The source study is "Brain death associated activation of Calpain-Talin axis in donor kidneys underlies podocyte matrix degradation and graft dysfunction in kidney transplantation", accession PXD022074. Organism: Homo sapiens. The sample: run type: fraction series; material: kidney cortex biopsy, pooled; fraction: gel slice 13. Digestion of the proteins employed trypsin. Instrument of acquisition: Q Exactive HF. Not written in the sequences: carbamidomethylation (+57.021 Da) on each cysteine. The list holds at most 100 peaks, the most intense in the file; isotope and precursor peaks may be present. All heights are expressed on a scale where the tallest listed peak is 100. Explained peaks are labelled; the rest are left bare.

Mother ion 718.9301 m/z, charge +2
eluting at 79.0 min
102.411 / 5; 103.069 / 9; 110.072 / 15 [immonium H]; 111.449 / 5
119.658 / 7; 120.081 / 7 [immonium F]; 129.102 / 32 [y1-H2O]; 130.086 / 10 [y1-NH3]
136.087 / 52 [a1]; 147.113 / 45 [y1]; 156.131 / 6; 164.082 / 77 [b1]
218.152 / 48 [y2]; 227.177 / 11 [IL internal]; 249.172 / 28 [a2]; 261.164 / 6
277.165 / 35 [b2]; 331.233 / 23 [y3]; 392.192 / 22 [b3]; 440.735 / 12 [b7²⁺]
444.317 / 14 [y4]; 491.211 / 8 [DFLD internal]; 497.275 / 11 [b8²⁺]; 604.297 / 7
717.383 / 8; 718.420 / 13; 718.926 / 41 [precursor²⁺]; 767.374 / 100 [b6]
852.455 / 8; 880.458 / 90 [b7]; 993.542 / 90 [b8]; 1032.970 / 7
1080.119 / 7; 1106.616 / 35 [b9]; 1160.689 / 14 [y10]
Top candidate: [Delta:H(2)C(2)]-HLDFLDILLLAK (prob. 0.80) / something else (prob. 0.20)
Precursor neutral mass: 1435.846 Da